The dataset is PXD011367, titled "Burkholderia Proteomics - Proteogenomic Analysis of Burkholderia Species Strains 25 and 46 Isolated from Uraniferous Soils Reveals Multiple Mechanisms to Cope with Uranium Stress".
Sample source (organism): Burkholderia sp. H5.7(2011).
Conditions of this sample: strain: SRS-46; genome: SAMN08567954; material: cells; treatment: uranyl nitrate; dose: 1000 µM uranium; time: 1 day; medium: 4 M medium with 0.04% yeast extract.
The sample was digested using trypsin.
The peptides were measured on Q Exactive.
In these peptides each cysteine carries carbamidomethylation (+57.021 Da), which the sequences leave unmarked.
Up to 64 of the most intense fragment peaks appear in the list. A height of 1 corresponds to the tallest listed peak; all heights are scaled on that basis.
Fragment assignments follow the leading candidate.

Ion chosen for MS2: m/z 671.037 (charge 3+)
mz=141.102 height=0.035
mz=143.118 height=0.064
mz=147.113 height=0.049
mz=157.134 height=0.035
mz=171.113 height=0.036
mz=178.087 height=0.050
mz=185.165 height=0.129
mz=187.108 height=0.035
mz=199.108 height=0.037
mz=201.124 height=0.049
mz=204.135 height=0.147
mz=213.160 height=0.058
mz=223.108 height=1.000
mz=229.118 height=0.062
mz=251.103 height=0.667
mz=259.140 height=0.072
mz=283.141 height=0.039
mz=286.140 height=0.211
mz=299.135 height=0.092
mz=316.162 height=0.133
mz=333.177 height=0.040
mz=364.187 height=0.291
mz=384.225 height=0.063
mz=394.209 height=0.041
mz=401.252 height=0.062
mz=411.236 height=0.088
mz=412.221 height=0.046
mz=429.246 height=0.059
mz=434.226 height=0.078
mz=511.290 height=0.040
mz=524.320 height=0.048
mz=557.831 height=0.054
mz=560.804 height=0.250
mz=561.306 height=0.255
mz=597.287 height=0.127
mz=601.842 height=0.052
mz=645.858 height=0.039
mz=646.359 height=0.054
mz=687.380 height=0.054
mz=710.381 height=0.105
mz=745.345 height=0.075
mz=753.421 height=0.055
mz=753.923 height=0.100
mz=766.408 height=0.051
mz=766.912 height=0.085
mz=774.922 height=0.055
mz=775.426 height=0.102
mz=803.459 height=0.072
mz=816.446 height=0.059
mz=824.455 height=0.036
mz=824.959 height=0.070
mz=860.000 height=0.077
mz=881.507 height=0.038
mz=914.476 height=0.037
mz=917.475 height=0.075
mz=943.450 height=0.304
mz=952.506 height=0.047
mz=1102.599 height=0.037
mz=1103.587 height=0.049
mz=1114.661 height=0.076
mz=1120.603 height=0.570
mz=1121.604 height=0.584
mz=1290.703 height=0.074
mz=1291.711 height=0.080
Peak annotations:
* 223.108 = a2
* 251.103 = b2
* 1121.604 = y10+i
* 1120.603 = y10
* 364.187 = b3
* 561.306 = y10^2+i
* 560.804 = y10^2
* 204.135 = y2
* 316.162 = internal SK(carb)G
* 185.165 = internal LV-CO
* 597.287 = y5
* 710.381 = y6
* 775.426 = y14^2+i
* 411.236 = internal PANK
* 766.912 = y14-NH3^2+i
* 1291.711 = y12+i
* 434.226 = y4
* 1290.703 = y12
* 259.140 = internal SK(carb)
* 824.959 = y15^2+i
* 143.118 = internal GI-CO
* 429.246 = internal SK(carb)GI
* 213.160 = internal LV
* 774.922 = y14^2
* 646.359 = y12^2+i
* 687.380 = internal PANKIY
* 766.408 = y14-NH3^2
* 147.113 = y1
* 1103.587 = y10-NH3
* 524.320 = internal PANKI
* 952.506 = y8
* 333.177 = y3
* 283.141 = internal PAN
* 645.858 = y12^2
* 1102.599 = y10-H2O
* 171.113 = internal GI
* 824.455 = y15^2
* 187.108 = y2-NH3
Assignment: SYLVSK(carb)GIPANKIYTEGK (confidence 0.90)
Modifications: carbamylation on K6; Explained intensity: 75%; Cleavages seen: 12 of 17; Observed mass: 2010.089 Da; Order not fixed by the main ion series: S1-Y2, S5-K6, G7-I8, P9-A10, N11-K12